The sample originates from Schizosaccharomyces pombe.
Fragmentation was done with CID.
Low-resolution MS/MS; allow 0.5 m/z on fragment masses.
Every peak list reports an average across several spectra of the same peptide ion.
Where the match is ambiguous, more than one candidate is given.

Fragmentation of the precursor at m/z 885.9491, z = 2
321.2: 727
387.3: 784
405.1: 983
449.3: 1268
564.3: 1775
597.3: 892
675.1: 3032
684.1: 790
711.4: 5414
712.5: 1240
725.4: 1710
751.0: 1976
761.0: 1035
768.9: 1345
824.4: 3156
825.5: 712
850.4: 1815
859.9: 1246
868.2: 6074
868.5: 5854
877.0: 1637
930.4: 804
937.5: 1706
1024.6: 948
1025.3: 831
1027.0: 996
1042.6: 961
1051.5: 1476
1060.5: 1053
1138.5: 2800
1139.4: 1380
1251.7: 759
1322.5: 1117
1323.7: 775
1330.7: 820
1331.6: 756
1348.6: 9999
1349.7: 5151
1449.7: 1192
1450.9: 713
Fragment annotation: 321.2 is y3, 449.3 is y4, 564.3 is y5, 711.4 is y6, 824.4 is y7, 937.5 is y8, 1051.5 is y9, 1138.5 is y10, 1251.7 is y11, 1348.6 is y12, 675.1 is y12++, 1449.7 is y13, 725.4 is y13++, 768.9 is y14++, 1060.5 is b10, 1322.5 is b12, 1330.7 is y12-H2O, 405.1 is b4-H2O, 930.4 is b9-NH3, 1042.6 is b10-H2O, 877.0 is p-H2O++, 712.5 is y6 isotope, 825.5 is y7 isotope, 1139.4 is y10 isotope, 1323.7 is b12 isotope, 1349.7 is y12 isotope
Peptide candidates:
#1 YASTPLSNLIFDQSSK, 99%
Formula: C79H123N19O27
Calculated monoisotopic mass: 1769.8836 Da
Intensity explained: 68%
Backbone bonds with an ion: 12 of 15
From protein: Mediator of RNA polymerase II transcription subunit 11 (med11, Q9P6Q0)
Organism: Schizosaccharomyces pombe